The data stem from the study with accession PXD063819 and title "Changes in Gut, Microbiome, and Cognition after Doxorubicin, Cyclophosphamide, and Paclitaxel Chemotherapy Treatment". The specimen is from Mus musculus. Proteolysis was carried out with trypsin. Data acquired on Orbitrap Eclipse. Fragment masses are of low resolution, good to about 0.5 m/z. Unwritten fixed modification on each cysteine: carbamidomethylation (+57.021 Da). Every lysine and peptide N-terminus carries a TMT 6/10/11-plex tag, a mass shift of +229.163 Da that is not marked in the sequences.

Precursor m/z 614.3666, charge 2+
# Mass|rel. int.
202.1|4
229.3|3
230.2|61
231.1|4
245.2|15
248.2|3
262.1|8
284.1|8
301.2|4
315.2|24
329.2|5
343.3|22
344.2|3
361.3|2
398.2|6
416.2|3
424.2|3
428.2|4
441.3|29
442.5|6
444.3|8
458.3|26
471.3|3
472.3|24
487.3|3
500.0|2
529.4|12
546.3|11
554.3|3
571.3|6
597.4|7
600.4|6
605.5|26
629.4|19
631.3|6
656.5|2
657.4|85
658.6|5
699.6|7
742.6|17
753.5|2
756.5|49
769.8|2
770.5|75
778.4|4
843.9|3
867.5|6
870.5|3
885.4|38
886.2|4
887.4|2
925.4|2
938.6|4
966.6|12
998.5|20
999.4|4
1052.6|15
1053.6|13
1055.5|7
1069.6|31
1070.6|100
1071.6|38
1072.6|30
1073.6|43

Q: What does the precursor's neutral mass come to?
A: 1226.719 Da, which is the difference m/z − 1.00728 multiplied by 2.

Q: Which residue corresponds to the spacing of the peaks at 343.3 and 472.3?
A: They sit 129.0 apart, and that matches glutamate (E) (residue mass 129.0).

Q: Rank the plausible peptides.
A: LEGQIPVSR
Chance of being right: 0.99
Alternatives: none in contention

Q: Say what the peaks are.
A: 245.2 [y2-NH3] | 262.1 [y2] | 315.2 [a1] | 343.3 [b1] | 361.3 [y3] | 441.3 [y4-NH3] | 442.5 [y4-NH3 isotope] | 444.3 [a2] | 458.3 [y4] | 472.3 [b2] | 529.4 [b3] | 554.3 [y5-NH3] | 571.3 [y5] | 605.5 [p-H2O++] | 629.4 [a4] | 657.4 [b4] | 699.6 [y6] | 742.6 [a5] | 753.5 [b5-NH3] | 756.5 [y7] | 770.5 [b5] | 885.4 [y8] | 938.6 [a7] | 966.6 [b7]

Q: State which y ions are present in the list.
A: y2, y3, y4, y5, y6, y7 and y8.

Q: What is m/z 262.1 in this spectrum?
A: The ion y2 accounts for m/z 262.1: the last 2 residues (SR), charge 1+.

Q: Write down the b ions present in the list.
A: b1, b2, b3, b4, b5 and b7.

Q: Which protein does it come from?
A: Class II histocompatibility antigen, M alpha chain (H2-DMa, P28078), residues 116 to 124.